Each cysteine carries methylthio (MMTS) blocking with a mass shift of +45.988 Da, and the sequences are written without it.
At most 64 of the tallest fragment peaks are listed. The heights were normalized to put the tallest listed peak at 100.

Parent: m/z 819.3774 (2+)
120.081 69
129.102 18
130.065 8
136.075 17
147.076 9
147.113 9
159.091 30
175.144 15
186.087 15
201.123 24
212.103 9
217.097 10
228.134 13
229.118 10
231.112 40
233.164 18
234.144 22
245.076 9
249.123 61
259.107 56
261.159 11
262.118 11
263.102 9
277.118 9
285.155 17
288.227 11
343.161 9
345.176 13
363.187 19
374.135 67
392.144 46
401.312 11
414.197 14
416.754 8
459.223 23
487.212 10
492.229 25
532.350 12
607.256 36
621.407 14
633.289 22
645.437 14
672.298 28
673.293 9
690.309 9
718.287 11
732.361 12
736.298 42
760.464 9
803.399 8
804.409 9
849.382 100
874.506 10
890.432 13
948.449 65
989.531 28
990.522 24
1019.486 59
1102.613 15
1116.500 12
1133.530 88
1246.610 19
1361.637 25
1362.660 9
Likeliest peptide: EFDINAVLEDEESK
Confidence: confident
Other contenders: -
Modifications: none | Precursor error: -4.0 ppm | Share of listed intensity explained: 69% | Cleavages seen: 12 of 13 | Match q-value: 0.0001 | Protein match: CP-type G domain-containing protein (AXG93_4697s1010, A0A176VR49) | Protein positions: 450-463 | Protein's organism: Marchantia polymorpha | Residues whose order the peaks leave open: E1-F2
Fragment annotation:
- y7, 849.382
- y10, 1133.530
- imm F, 120.081
- b3-H2O, 374.135
- y8, 948.449
- a2, 249.123
- y9, 1019.486
- b2-H2O, 259.107
- b3, 392.144
- y6, 736.298
- y5, 607.256
- b6-H2O, 672.298
- y4, 492.229
- y12, 1361.637
- internal DI-CO, 201.123
- y2, 234.144
- y3, 363.187
- y11, 1246.610
- y1-H2O, 129.102
- internal NAV, 285.155
- internal NA, 186.087
- internal DINA, 414.197
- y3-H2O, 345.176
- internal IN, 228.134
- y10-NH3, 1116.500
- y6-H2O, 718.287
- internal DI, 229.118
- y1, 147.113
- internal DIN, 343.161
- internal ED, 245.076
- internal FD, 263.102
- b6, 690.309
- b2, 277.118

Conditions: Sampled organism(s): Marchantia polymorpha. Enzyme used for proteolysis: trypsin. Run on Orbitrap Exploris 480, fragmented with HCD.